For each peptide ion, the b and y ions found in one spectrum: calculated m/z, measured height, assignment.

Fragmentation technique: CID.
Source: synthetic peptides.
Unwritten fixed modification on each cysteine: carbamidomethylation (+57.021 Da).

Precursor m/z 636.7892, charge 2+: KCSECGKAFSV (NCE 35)
[205.118,10] (y2)
[289.133,10] (b2)
[352.187,6] (y3)
[361.633,1] (b6++)
[376.165,4] (b3)
[384.689,1] (y7++)
[423.224,3] (y4)
[425.681,4] (b7++)
[449.210,3] (y8++)
[461.199,14] (b8++)
[492.726,4] (y9++)
[505.208,21] (b4)
[534.734,100] (b9++)
[551.319,10] (y5)
[572.742,17] (y10++)
[578.250,39] (b10++)
[608.340,23] (y6)
[665.238,17] (b5)
[722.260,18] (b6)
[768.371,25] (y7)
[850.355,53] (b7)
[897.413,9] (y8)
[921.392,28] (b8)
[984.445,35] (y9)
[1068.460,17] (b9)
[1144.476,61] (y10)
[1155.492,2] (b10)

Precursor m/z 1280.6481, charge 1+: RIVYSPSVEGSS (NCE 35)
[532.324,2] (b4)
[619.356,6] (b5)
[662.299,5] (y7)
[716.409,1] (b6)
[803.441,5] (b7)
[902.509,6] (b8)
[1031.552,100] (b9)
[1088.573,4] (b10)
[1175.605,30] (b11)

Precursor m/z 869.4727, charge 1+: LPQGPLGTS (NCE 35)
[339.203,6] (b3)
[396.224,15] (b4)
[474.256,60] (y5)
[493.277,21] (b5)
[531.277,91] (y6)
[606.361,82] (b6)
[659.336,46] (y7)
[663.382,57] (b7)
[756.389,100] (y8)
[764.430,64] (b8)

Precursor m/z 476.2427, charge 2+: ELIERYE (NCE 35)
[148.060,4] (y1)
[243.134,10] (b2)
[311.124,9] (y2)
[355.179,17] (y5++)
[356.218,7] (b3)
[402.716,1] (b6++)
[467.225,100] (y3)
[596.267,34] (y4)
[709.352,11] (y5)
[804.425,1] (b6)

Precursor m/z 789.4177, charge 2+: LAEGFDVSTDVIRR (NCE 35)
[314.171,2] (b3)
[331.220,1] (y2)
[371.193,2] (b4)
[423.743,2] (y7++)
[444.304,2] (y3)
[473.277,80] (y8++)
[518.261,2] (b5)
[530.791,4] (y9++)
[543.373,49] (y4)
[604.325,4] (y10++)
[633.288,100] (b6)
[658.399,5] (y5)
[697.357,8] (y12++)
[702.362,1] (b13++)
[732.356,13] (b7)
[759.447,5] (y6)
[819.388,1] (b8)
[846.479,8] (y7)
[945.548,32] (y8)
[1035.463,17] (b10)
[1060.575,3] (y9)
[1247.615,5] (b12)
[1403.717,15] (b13)

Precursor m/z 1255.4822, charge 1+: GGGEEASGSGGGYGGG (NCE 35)
[467.188,3] (y6)
[524.210,13] (y7)
[588.226,3] (b7)
[611.242,11] (y8)
[645.247,5] (b8)
[668.263,49] (y9)
[732.279,13] (b9)
[755.295,63] (y10)
[789.301,9] (b10)
[826.333,34] (y11)
[846.322,13] (b11)
[903.344,13] (b12)
[955.375,14] (y12)
[1066.407,100] (b13)
[1084.418,6] (y13)
[1123.429,44] (b14)
[1141.439,23] (y14)
[1180.450,35] (b15)
[1198.461,3] (y15)

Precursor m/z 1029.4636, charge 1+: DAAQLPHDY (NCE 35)
[386.167,2] (b4)
[434.167,13] (y3)
[499.251,6] (b5)
[531.220,100] (y4)
[596.304,1] (b6)
[644.304,13] (y5)
[733.363,12] (b7)
[772.362,5] (y6)
[843.400,8] (y7)
[848.390,32] (b8)
[914.437,17] (y8)

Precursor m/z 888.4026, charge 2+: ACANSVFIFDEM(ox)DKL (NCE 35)
[303.112,2] (b3)
[375.224,2] (y3)
[417.155,3] (b4)
[504.187,4] (b5)
[522.259,6] (y4)
[587.278,5] (y9++)
[603.255,9] (b6)
[651.302,13] (y5)
[680.329,2] (y11++)
[737.350,2] (y12++)
[750.324,6] (b7)
[766.329,38] (y6)
[772.869,5] (y13++)
[822.855,9] (b14++)
[852.884,7] (y14++)
[863.408,14] (b8)
[913.397,70] (y7)
[1010.476,11] (b9)
[1026.481,41] (y8)
[1125.503,8] (b10)
[1173.550,100] (y9)
[1254.546,4] (b11)
[1272.618,12] (y10)
[1359.650,11] (y11)
[1401.581,2] (b12)
[1473.693,8] (y12)
[1516.608,3] (b13)
[1544.730,11] (y13)

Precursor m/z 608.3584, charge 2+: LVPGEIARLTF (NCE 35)
[502.282,100] (y9++)
[525.819,11] (b10++)
[536.319,1] (y4)
[836.499,1] (b8)
[949.583,2] (b9)
[1003.557,7] (y9)

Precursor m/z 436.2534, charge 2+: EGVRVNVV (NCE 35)
[187.071,1] (b2)
[217.155,18] (y2)
[286.140,16] (b3)
[328.180,5] (b6++)
[331.198,5] (y3)
[343.221,2] (y6++)
[371.732,1] (y7++)
[377.714,100] (b7++)
[430.266,2] (y4)
[442.241,2] (b4)
[541.309,2] (b5)
[586.367,23] (y5)
[655.352,11] (b6)
[685.436,2] (y6)
[754.421,25] (b7)